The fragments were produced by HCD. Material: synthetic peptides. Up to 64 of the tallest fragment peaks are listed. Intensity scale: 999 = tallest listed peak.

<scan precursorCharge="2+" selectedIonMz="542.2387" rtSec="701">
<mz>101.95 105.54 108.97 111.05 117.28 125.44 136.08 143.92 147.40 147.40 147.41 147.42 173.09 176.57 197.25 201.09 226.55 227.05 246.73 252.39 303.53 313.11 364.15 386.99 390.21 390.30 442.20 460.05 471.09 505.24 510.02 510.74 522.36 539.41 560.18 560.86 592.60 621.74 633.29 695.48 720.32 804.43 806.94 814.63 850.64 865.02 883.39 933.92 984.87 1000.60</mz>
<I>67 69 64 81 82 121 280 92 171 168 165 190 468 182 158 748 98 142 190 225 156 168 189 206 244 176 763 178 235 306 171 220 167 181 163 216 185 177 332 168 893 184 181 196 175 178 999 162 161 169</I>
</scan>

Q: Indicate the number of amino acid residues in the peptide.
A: The peptide has 9 residues.

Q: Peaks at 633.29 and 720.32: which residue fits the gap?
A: For a gap of 87.03, the match is serine (S), with residue mass 87.03.

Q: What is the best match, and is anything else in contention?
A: AEYSQDSQR
How sure: 0.99

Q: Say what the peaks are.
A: 136.08: Y immonium | 173.09: a2 | 201.09: b2 | 364.15: b3 | 390.21: y3 | 442.20: y7++ | 505.24: y4 | 633.29: y5 | 720.32: y6 | 883.39: y7

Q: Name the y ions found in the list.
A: y3, y4, y5, y6 and y7.